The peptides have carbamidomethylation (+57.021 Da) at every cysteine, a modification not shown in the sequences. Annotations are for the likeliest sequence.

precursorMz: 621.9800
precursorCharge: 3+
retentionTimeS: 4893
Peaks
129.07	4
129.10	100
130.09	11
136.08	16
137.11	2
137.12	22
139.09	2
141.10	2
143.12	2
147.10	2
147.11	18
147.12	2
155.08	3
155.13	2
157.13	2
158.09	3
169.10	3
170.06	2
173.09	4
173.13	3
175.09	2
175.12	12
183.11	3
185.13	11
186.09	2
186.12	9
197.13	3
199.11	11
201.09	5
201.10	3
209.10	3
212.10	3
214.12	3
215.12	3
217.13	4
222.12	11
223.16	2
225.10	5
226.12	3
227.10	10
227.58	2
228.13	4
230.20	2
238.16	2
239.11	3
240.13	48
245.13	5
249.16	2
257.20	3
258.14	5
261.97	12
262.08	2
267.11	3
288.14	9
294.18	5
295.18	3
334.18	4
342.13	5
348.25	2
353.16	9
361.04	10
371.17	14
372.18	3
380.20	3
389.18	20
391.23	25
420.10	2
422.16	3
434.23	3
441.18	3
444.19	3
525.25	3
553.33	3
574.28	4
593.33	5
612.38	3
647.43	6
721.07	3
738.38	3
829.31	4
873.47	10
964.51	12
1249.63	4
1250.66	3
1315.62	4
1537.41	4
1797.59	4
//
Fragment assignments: 129.10 y1-H2O, 130.09 y1-NH3, 147.11 y1, 240.13 b2-H2O, 258.14 b2, 294.18 y2, 342.13 int(PED), 371.17 b3-H2O, 389.18 b3, 391.23 y3, 647.43 y5, 738.38 y13²⁺, 964.51 y8, 1249.63 y11
Proposed peptide: Q[Deamidated]KMPEDGLSDDKKPFK
Confidence: near certain, 98%
Modifications: deamidation on Q1
Molecular formula: C81H130N20O28S
Precursor mass error: +5.2 ppm
Share of listed intensity explained: 45%
Bonds covered: 8 of 15
Organism: Homo sapiens
Order not fixed by the main ion series: Q1-K2, P4-E5, D6-L8, S9-D11

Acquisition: Origin (species): Homo sapiens. Sample details: material: eutopic endometrial stromal cells; clinical group: control (no endometriosis); method: SILAC spike-in standard, Q Exactive LC-MS/MS. Cleavage enzyme: trypsin. Which fragmentation method? HCD.